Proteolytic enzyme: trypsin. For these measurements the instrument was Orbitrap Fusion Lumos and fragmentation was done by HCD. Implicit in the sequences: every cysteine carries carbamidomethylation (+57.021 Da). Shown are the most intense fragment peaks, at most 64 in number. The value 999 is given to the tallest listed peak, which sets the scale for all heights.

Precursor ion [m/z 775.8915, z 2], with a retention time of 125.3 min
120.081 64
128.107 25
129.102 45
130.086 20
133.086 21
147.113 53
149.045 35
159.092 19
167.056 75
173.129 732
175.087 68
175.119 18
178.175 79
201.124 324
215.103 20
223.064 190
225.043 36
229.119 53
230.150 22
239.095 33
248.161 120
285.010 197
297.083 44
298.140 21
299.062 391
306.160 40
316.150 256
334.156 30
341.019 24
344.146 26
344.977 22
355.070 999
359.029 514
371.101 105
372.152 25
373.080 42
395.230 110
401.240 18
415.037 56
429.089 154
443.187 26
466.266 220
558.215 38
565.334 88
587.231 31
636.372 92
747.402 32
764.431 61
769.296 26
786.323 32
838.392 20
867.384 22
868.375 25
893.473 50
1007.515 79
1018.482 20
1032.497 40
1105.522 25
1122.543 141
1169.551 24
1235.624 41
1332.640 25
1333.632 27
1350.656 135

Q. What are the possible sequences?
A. TVDLDNEQAVAFTK
Confidence in the match: 99%
Alternative assignments: -

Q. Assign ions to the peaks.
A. {"imm. F": 120.081, "y1-H2O+": 129.102, "y1-NH3+": 130.086, "y1+": 147.113, "a2+": 173.129, "b2+": 201.124, "int. VD": 215.103, "int. DL": 229.119, "y2-H2O+": 230.150, "y2+": 248.161, "b3-H2O+": 298.140, "b3+": 316.150, "int. DLD": 344.146, "int. NEQ": 372.152, "y3+": 395.230, "int. NEQA": 443.187, "y4+": 466.266, "y5+": 565.334, "y6+": 636.372, "y7-NH3+": 747.402, "y7+": 764.431, "y8+": 893.473, "y9+": 1007.515, "y10-NH3+": 1105.522, "y10+": 1122.543, "y11+": 1235.624, "y12-H2O+": 1332.640, "y12-NH3+": 1333.632, "y12+": 1350.656}

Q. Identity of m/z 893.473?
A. You are looking at y8+ at m/z 893.473, which corresponds to the last 8 residues (EQAVAFTK), charge 1+.

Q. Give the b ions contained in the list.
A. b2 and b3.